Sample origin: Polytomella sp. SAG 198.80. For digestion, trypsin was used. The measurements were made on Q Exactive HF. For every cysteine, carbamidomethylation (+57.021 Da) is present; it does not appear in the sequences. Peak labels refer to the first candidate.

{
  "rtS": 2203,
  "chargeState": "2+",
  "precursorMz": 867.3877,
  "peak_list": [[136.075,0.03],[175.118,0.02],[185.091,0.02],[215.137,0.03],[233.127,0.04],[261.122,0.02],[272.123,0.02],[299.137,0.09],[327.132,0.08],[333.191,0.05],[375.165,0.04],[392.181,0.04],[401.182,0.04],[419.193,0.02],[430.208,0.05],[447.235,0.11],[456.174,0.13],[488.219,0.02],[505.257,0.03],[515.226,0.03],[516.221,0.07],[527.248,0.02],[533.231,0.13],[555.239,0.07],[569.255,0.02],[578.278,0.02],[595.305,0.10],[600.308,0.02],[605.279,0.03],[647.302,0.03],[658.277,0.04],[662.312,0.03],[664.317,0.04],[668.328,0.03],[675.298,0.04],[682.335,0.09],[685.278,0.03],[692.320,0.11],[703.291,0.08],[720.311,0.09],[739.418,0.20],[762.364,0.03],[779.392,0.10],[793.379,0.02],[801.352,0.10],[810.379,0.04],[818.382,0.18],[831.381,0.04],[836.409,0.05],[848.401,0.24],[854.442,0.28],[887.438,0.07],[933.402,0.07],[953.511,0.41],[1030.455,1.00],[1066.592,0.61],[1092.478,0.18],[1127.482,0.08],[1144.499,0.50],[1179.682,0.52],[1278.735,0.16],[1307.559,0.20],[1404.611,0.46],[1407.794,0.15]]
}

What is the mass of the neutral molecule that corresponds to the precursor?
A neutral mass of 1732.761 Da follows from (m/z − 1.00728) × 2.

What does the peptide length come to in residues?
Residue count: 13.

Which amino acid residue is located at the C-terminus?
That is arginine (R).

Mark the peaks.
- imm(Y), 136.075
- y1, 175.118
- a2, 215.137
- internal PYN, 375.165
- y4, 600.308
- y5-NH3, 801.352
- y5, 818.382
- y6, 933.402
- y7, 1030.455
- y8-NH3, 1127.482
- y8, 1144.499
- y9, 1307.559
- y10, 1404.611

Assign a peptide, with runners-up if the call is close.
  ELSPYNPDW(+31.99)YYVR | 0.90

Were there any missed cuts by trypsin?
Count: 0.

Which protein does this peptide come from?
Small ribosomal subunit protein eS19 (PPAR00522_LOCUS6168, A0A7S0UYS0, Polytomella parva), residues 47 to 59.

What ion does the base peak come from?
Ion y7 is the peak at m/z 1030.455: the last 7 residues (PDWYYVR), charge 1+.